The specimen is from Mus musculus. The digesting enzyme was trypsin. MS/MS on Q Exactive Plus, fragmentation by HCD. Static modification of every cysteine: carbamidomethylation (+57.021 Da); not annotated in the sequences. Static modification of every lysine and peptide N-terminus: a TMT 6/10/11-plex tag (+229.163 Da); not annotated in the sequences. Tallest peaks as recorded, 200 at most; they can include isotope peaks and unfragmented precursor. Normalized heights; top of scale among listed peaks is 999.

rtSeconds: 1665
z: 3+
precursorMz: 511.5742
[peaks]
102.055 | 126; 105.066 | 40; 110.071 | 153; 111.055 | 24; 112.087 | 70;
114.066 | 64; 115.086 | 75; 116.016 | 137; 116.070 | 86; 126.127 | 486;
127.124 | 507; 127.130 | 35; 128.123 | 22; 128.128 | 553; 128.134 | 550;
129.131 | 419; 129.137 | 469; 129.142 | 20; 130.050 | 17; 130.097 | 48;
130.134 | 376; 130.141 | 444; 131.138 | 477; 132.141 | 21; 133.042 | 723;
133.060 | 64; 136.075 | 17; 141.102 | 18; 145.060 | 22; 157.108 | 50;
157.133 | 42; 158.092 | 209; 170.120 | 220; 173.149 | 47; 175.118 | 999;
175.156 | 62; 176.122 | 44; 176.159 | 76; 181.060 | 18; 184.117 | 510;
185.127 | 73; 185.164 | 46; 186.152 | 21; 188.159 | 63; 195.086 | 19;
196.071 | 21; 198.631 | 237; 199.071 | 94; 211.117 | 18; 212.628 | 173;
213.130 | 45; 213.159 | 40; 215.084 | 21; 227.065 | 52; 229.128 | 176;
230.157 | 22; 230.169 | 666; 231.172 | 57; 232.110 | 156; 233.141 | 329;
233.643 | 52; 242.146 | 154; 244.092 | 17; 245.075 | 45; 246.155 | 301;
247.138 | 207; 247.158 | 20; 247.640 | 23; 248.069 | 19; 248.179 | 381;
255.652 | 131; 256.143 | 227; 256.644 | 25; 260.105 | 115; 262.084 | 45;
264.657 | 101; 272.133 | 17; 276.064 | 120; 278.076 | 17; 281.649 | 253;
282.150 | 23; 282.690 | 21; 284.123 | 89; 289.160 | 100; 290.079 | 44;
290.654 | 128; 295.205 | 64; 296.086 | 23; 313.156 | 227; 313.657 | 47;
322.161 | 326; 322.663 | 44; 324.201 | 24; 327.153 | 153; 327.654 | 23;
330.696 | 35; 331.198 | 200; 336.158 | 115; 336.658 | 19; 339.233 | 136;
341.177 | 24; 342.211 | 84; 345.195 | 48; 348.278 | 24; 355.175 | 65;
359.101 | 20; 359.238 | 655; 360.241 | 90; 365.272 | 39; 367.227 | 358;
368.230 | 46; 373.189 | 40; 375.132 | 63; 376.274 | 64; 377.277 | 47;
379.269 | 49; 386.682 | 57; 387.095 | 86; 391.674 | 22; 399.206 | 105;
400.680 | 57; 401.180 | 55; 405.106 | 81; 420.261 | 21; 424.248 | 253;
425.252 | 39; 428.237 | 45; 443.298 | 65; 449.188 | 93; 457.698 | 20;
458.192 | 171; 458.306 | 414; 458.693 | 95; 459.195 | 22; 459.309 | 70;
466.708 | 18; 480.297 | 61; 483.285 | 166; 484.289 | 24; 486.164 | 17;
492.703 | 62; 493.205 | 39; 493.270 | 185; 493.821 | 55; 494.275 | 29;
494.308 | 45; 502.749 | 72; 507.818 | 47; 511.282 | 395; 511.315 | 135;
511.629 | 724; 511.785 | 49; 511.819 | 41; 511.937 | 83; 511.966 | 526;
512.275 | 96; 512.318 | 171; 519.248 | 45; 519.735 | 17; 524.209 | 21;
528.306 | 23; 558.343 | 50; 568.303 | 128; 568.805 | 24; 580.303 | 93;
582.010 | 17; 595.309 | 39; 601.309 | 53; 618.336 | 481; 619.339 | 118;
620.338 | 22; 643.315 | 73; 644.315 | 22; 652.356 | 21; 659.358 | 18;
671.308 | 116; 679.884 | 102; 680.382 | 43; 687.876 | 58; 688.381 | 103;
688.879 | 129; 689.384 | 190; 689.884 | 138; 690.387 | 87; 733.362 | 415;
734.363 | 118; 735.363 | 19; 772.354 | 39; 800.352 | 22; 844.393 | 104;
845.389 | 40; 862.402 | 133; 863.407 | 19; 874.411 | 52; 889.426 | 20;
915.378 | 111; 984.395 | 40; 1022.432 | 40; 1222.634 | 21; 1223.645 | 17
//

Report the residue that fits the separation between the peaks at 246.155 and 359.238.
The residue mass of leucine or isoleucine (L/I) is 113.084, which matches the gap of 113.083.

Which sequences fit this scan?
HGSCEDCVLAR
Estimated probability: 0.99

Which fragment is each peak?
ion	m/z
imm(E)	102.055
imm(H)	110.071
imm(R-NH3)	112.087
reporter	126.127
reporter	127.124
reporter	127.130
reporter	128.123
reporter	128.128
reporter	128.134
reporter	129.131
reporter	129.137
reporter	129.142
reporter	130.134
reporter	130.141
reporter	131.138
reporter M+1	132.141
imm(C(cam))	133.042
int(GS)	145.060
y_1-H2O	157.108
int(LA-CO)	157.133
y_1-NH3	158.092
y_1	175.118
y_1 M+1	176.122
b_1++	184.117
int(LA)	185.127
int(VL-CO)	185.164
b_2++	212.628
b_2++ M+1	213.130
int(VL)	213.159
int(ED-H2O)	227.065
y_2-NH3	229.128
whole tag	230.169
whole tag M+1	231.172
int(CV-CO)	232.110
int(ED)	245.075
y_2	246.155
b_3-H2O++	247.138
y_2 M+1	247.158
b_3-H2O++ M+1	247.640
int(SC)	248.069
b_3++	256.143
b_3++ M+1	256.644
int(CV)	260.105
int(CE-CO)	262.084
int(DC)	276.064
int(CE)	290.079
b_4-H2O++	327.153
b_4-H2O++ M+1	327.654
b_4++	336.158
b_4++ M+1	336.658
a_1	339.233
y_3-NH3	342.211
y_3	359.238
y_3 M+1	360.241
b_1	367.227
b_1 M+1	368.230
int(CVL)	373.189
int(DCV)	375.132
int(CED-H2O)	387.095
b_5-H2O++	391.674
b_5++	400.680
b_5++ M+1	401.180
int(CED)	405.106
b_2	424.248
b_2 M+1	425.252
b_6-H2O++	449.188
b_6++	458.192
y_4	458.306
b_6++ M+1	458.693
b_6++ M+2	459.195
y_4 M+1	459.309
a_3	483.285
a_3 M+1	484.289
b_3-H2O	493.270
b_3-H2O M+1	494.275
y_5-NH3	601.309
y_5	618.336
y_5 M+1	619.339
y_5 M+2	620.338
a_4	643.315
a_4 M+1	644.315
b_4	671.308
y_6	733.362
y_6 M+1	734.363
y_6 M+2	735.363
a_5	772.354
b_5	800.352
y_7-H2O	844.393
y_7-H2O M+1	845.389
y_7	862.402
y_7 M+1	863.407
b_6	915.378
y_8	1022.432